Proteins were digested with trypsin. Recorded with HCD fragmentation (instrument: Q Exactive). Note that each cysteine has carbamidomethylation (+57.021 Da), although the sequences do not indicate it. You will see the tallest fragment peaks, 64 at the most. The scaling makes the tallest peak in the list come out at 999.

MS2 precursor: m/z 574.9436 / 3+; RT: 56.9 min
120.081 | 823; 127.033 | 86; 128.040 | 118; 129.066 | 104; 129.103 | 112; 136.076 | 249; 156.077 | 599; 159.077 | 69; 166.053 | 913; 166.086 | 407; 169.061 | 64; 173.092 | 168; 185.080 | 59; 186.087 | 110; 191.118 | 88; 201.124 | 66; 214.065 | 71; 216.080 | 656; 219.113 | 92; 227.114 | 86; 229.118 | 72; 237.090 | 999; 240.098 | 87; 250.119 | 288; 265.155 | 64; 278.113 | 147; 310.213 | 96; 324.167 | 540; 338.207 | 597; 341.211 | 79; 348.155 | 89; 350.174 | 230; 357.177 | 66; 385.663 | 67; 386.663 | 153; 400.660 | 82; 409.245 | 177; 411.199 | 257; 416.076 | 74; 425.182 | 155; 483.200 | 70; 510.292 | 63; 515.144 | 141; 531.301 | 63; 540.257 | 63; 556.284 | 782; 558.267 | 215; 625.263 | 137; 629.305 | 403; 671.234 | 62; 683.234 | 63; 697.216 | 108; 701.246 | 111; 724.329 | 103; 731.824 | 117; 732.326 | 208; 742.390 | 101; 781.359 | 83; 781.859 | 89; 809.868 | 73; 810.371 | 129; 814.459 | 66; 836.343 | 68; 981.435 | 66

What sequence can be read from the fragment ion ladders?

The 3+ precursor at m/z 574.9436 corresponds to a neutral mass of 1721.809 Da.

The y series goes from the C-terminus, and its starting value is water plus a proton (19.018):
y1 156.077: +137.059 = H
y2 227.114: +71.037 = A
y3 324.167: +97.053 = P
y4 411.199: +87.032 = S
y5 558.267: +147.068 = F
y6 629.305: +71.038 = A
y7 742.390: +113.085 = L/I
From the last y ion to the whole peptide (MH+): 980.43 = residues left unassigned

b series, reading in from the N-terminus, initial value a proton (1.007):
b2 278.113: +277.106 = possibly N + Y (order not shown)
b3 425.182: +147.069 = F
b5 625.263: +200.081 = possibly A + E (order not shown)
b6 724.329: +99.066 = V
b8 981.435: +257.106 = possibly A + W, or E + Q (order not shown)

Putting the steps together: <277.106>F<200.081>V<257.106>LAFSPAH. This is not a full sequence. I and L are not distinguished.

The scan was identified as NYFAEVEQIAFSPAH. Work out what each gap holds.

277.106 Da is NY, whose residues add up to 277.106.
200.081 Da is AE, whose residues add up to 200.080.
257.106 Da is EQ, whose residues add up to 257.101.
The peptide's calculated mass is 1721.805 Da.

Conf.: 0.99
Labelled peaks:
120.081 → imm. F
156.077 → y1
324.167 → y3
629.305 → y6
250.119 → a2
411.199 → y4
136.076 → imm. Y
558.267 → y5
425.182 → b3
278.113 → b2
625.263 → b5
724.329 → b6
742.390 → y7
348.155 → int. FAE
227.114 → y2
836.343 → b7-NH3
357.177 → int. VEQ
981.435 → b8
540.257 → y5-H2O